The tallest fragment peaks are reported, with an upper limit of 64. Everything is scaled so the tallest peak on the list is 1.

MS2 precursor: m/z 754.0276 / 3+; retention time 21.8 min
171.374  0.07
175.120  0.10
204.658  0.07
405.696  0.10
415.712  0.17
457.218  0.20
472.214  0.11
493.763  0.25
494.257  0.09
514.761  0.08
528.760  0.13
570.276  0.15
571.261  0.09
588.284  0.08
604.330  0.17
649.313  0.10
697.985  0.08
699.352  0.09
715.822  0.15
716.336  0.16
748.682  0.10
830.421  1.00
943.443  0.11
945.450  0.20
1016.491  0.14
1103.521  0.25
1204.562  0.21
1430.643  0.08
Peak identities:
* 175.12 = y1
* 405.70 = b7-H2O 2+
* 415.71 = y7 2+
* 457.22 = b4
* 472.21 = b8 2+
* 528.76 = b9 2+
* 570.28 = b10-H2O 2+
* 571.26 = b5
* 604.33 = y5
* 649.31 = b12-H2O 2+
* 699.35 = b6
* 715.82 = b13 2+
* 716.34 = y6-NH3
* 830.42 = y7
* 945.45 = y8
* 1016.49 = y9
* 1103.52 = y10
* 1204.56 = y11
* 1430.64 = b13
Match: RNADNKEDLTSADPEGQIMR
Confidence: confident, 99%
Molecular formula: C90H150N30O36S
Error: +2.7 ppm
Cleavages seen: 11 of 19
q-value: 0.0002
Measured neutral mass: 2259.061 Da

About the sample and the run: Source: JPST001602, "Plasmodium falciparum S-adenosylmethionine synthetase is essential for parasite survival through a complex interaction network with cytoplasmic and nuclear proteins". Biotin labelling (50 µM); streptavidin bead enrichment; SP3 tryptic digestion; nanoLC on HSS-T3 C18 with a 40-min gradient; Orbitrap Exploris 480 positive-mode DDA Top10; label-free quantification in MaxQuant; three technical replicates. Sample details: organism: Plasmodium falciparum; strain: NF54; extract: streptavidin pull-down of biotinylated proteins; method: nanoLC-MS/MS Orbitrap Exploris 480 DDA positive mode. Digestion protease: trypsin. Ions fragmented via HCD.